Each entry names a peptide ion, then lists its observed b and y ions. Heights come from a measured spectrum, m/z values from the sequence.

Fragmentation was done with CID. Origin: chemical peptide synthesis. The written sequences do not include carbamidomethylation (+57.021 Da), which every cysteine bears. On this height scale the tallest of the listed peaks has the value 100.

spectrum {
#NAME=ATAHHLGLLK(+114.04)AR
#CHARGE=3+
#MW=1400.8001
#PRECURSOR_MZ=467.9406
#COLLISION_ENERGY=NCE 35
No. m/e RelativeIntensity Ion
1 173.092 9 b2
2 175.119 10 y1
3 244.129 5 b3
4 246.156 38 y2
5 301.193 33 y4 2+
6 316.169 15 b6 2+
7 344.680 24 b7 2+
8 357.735 13 y5 2+
9 381.188 15 b4
10 386.245 8 y6 2+
11 401.222 57 b8 2+
12 442.787 52 y7 2+
13 457.764 57 b9 2+
14 488.294 98 y3
15 511.317 29 y8 2+
16 518.247 17 b5
17 578.833 48 b10 2+
18 579.846 56 y9 2+
19 601.378 67 y4
20 614.352 14 b11 2+
21 615.365 100 y10 2+
22 631.331 8 b6
23 665.889 21 y11 2+
24 688.353 15 b7
25 714.462 13 y5
26 771.484 31 y6
27 801.437 17 b8
28 884.568 4 y7
29 914.521 4 b9
30 1021.627 4 y8
}

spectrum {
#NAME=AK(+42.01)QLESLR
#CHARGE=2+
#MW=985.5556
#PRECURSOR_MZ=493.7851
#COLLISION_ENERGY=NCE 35
No. m/e RelativeIntensity Ion
1 175.119 6 y1
2 242.150 50 b2
3 288.203 6 y2
4 370.208 22 b3
5 373.214 1 y6 2+
6 375.235 32 y3
7 458.267 16 y7 2+
8 483.293 12 b4
9 504.278 28 y4
10 612.335 13 b5
11 617.362 40 y5
12 699.367 3 b6
13 745.420 100 y6
14 812.451 4 b7
}

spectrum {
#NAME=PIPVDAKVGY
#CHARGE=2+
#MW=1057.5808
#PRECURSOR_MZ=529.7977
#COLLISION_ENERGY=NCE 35
No. m/e RelativeIntensity Ion
1 182.081 2 y1
2 211.144 22 b2
3 239.103 1 y2
4 308.197 1 b3
5 407.265 3 b4
6 424.729 66 y8 2+
7 439.261 3 b9 2+
8 466.266 1 y4
9 522.292 3 b5
10 537.303 4 y5
11 652.330 7 y6
12 721.424 1 b7
13 751.398 3 y7
14 820.493 1 b8
15 848.451 100 y8
16 877.514 2 b9
}

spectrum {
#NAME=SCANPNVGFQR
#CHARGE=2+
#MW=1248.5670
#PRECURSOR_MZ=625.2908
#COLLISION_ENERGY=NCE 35
No. m/e RelativeIntensity Ion
1 248.070 17 b2
2 303.178 5 y2
3 319.107 10 b3
4 409.219 3 y7 2+
5 433.150 32 b4
6 450.246 5 y3
7 466.241 2 y8 2+
8 507.267 51 y4
9 530.203 2 b5
10 581.775 4 y10 2+
11 606.336 8 y5
12 644.246 2 b6
13 720.379 4 y6
14 743.314 22 b7
15 800.336 3 b8
16 817.432 100 y7
17 931.474 27 y8
18 947.404 4 b9
19 1002.512 24 y9
20 1075.463 3 b10
}